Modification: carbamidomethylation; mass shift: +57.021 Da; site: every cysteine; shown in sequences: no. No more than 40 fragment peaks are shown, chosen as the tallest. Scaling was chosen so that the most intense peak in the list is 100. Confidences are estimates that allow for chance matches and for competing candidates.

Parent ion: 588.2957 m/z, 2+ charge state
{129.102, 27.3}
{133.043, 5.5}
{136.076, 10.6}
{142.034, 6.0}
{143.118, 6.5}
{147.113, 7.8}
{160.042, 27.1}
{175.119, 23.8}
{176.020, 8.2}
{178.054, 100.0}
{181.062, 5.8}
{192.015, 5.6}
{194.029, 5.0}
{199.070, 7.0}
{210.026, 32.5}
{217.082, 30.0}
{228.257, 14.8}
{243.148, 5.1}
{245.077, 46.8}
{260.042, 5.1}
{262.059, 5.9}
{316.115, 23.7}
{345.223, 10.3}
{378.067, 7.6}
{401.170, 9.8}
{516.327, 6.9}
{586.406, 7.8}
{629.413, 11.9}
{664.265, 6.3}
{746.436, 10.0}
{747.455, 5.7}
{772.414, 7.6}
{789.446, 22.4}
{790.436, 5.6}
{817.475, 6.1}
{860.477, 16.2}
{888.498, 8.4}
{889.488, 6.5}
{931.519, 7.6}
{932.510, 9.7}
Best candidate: DEAACLK[Carbamyl]AVR - high
Mods: carbamylation on K7 | Molecular formula: C47H82N16O17S | Monoisotopic mass: 1174.5765 Da | Precursor mass error: +0.3 ppm | Cleavages seen: 7 of 9 | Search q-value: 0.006 | Neutral mass: 1174.577 Da | Order not fixed by the main ion series: D1-E2, A8-V9
Assignments: 245.077: b2; 217.082: a2; 175.119: y1; 316.115: b3; 789.446: y6; 860.477: y7; 629.413: y5; 345.223: y3; 772.414: y6-NH3; 931.519: y8; 516.327: y4; 133.043: C(cam) immonium

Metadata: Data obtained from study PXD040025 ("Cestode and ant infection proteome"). Organism: Temnothorax nylanderi. The protease here was trypsin. Acquired on Q Exactive HF with HCD.